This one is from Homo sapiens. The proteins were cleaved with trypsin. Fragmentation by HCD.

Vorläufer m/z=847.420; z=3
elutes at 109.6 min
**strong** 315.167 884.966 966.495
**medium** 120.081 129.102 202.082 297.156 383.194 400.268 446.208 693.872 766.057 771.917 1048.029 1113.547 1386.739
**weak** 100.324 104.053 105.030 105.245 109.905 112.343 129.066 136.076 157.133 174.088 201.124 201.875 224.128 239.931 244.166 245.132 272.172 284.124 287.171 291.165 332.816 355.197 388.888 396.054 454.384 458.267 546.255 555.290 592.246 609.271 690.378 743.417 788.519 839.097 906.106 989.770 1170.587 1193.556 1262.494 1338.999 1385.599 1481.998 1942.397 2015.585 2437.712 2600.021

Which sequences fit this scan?
NSLMYYPEGVPDEEQLFKKPR - near certain

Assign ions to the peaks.
272.172 is y2 | 400.268 is y3 | 788.519 is y6 | 1386.739 is y11 | 693.872 is y11++ | 771.917 is y13++ | 884.966 is y15++ | 966.495 is y16++ | 1048.029 is y17++ | 1113.547 is y18++ | 202.082 is b2 | 315.167 is b3 | 446.208 is b4 | 609.271 is b5 | 297.156 is b3-H2O | 592.246 is b5-NH3 | 174.088 is a2 | 287.171 is a3 | 201.124 is internal SL | 245.132 is internal LM | 284.124 is internal PEG | 383.194 is internal PEGV | 104.053 is Imm-M | 120.081 is Imm-F | 136.076 is Imm-Y